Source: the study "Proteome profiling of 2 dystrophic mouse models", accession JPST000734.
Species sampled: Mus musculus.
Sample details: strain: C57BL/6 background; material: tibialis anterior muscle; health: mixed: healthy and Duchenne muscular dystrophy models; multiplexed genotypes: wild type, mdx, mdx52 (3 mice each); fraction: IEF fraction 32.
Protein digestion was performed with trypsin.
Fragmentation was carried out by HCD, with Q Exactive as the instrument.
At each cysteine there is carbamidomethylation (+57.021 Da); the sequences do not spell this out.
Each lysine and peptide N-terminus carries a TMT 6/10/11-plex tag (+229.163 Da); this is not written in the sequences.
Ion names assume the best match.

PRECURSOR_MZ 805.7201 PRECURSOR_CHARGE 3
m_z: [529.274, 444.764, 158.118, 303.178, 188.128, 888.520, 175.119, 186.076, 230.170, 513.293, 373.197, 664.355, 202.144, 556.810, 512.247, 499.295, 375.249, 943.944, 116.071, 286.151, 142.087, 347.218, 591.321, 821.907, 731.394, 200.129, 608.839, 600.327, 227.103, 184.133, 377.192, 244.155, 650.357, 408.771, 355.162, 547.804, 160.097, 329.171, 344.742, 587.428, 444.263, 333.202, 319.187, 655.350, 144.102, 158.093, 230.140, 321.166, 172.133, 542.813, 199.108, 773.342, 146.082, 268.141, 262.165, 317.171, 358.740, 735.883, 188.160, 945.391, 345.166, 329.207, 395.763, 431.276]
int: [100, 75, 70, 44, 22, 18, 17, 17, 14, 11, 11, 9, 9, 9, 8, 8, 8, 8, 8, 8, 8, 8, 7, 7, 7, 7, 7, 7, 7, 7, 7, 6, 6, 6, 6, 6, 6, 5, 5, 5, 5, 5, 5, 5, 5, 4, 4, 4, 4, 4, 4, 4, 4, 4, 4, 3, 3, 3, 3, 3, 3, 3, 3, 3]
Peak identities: 175.119: y1+ +R, 303.178: y2+ +Q, 529.274: y4+ +PE, 773.342: y6+ +ED, 945.391: y8+ +GD, 587.428: b1+ +K, 358.740: b2++ +E, 888.520: b4+ +GD, 444.764: b4++, 513.293: b5++ +H, 556.810: b6++ +S, 600.327: b7++ +S, 664.355: b8++ +Q, 735.883: b9++ +E(+14.02), 821.907: b11++ +GD, 943.944: b13++ +ED, 158.093: y1-NH3+, 286.151: y2-NH3+, 512.247: y4-NH3+, 547.804: b6-H2O++, 591.321: b7-H2O++, 655.350: b8-H2O++, 199.108: PE-CO internal, 227.103: PE internal, 355.162: PEQ internal, 230.170: tag ion
Potential peptides:
#1 KEGDHSSQE(+14.02)GDEDPEQR: 90%
Modified residues: methylation on E9; Molecular formula: C92[13C]8H157N27[15N]2O40; Calculated mass: 2414.1352 Da; Share of listed intensity explained: 57%; Bond coverage: 12 of 16; Taxon: Mus musculus; Neutral mass: 2414.138 Da; Order taken from the database: G3-D4, G10-D11, E12-D13, P14-E15